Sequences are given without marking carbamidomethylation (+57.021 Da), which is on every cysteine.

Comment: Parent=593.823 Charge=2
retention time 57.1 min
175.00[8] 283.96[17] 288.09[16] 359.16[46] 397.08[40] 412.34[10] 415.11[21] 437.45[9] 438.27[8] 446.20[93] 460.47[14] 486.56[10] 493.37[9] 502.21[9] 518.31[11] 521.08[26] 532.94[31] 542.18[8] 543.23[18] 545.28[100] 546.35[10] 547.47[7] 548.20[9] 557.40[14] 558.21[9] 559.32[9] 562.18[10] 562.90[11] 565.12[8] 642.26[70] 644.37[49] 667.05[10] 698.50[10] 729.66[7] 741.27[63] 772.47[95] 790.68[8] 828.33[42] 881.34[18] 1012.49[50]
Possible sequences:
1. [Formyl]-DASIQVVSAIR	probable, 90%
Modified residues: formylation on the N-terminus | Chemical formula: C50H87N15O18 | Intensity explained: 75% | Bond coverage: 7 of 10 | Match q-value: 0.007 | Measured neutral mass: 1185.631 Da | Order taken from the database: D1-I4
Marked peaks:
- y1, 175.00
- b3-H2O, 283.96
- y2, 288.09
- y3, 359.16
- b4-H2O, 397.08
- b4, 415.11
- y4, 446.20
- b5, 543.23
- y5, 545.28
- y5 13C, 546.35
- b6, 642.26
- y6, 644.37
- b7, 741.27
- y7, 772.47
- b8, 828.33
- b9-H2O, 881.34
- b10, 1012.49

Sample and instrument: Proteins were cut into peptides with trypsin. Spectra from LTQ Orbitrap Elite, fragmentation method CID. The fragment scans are low resolution (about ±0.5 m/z).